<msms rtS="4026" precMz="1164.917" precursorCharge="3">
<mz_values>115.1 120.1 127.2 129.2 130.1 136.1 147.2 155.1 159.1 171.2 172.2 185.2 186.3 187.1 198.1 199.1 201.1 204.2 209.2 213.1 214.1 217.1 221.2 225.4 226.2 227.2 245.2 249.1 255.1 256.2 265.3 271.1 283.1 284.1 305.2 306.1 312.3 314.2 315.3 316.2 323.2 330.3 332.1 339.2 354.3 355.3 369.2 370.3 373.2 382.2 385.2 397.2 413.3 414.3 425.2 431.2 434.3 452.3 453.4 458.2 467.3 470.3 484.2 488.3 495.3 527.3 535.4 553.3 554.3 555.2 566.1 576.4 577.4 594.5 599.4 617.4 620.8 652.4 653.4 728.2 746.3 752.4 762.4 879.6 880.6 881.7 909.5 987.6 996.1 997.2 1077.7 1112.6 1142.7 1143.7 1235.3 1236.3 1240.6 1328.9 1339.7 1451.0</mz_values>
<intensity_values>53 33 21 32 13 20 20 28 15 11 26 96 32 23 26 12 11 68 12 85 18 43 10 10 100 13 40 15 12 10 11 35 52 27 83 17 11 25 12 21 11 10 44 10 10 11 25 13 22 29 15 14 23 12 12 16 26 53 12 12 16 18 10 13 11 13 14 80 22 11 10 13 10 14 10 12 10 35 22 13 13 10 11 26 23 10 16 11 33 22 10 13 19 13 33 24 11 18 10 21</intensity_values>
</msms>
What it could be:
- IVVGPQPFSVGEEYPWLAERDEDGAVVTFTGK - high
PTMs: none | Molecular formula: C160H238N38O50 | Bonds covered: 14 of 31 | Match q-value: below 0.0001 | Protein match: Molybdopterin synthase catalytic subunit (moaE, P30749) | Location: 6-37 | Organism: Escherichia coli | Observed mass: 3491.729 Da | Residues the ladder does not order: I1-V2, P5-Q6, P7-V10, G11-E13, P15-D23, G24-V26
Labelled peaks:
a2: 185.2
b2: 213.1
y3: 305.2
y5: 553.3
y2: 204.2
y4: 452.3
y6: 652.4
F immonium: 120.1
y18²⁺: 996.1
y22²⁺: 1235.3
y1-H2O: 129.2
y4-H2O: 434.3
y9: 879.6
b4: 369.2
y5 iso1: 554.3
Y immonium: 136.1
y1: 147.2
W immonium: 159.1
b6: 594.5
y5-H2O: 535.4
b6-H2O: 576.4
y4 iso1: 453.4
b3: 312.3
y19²⁺: 1077.7
b13: 1339.7

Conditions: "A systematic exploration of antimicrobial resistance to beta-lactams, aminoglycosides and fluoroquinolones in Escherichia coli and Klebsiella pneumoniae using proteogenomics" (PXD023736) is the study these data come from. The sample under study is from Escherichia coli. Experimental condition: material: cell pellet; medium: Mueller-Hinton II broth; time: overnight culture. enzyme=trypsin. The mass spectrometer used was Orbitrap Fusion Lumos, with HCD as the fragmentation method. The fragment scans are low resolution (about ±0.5 m/z).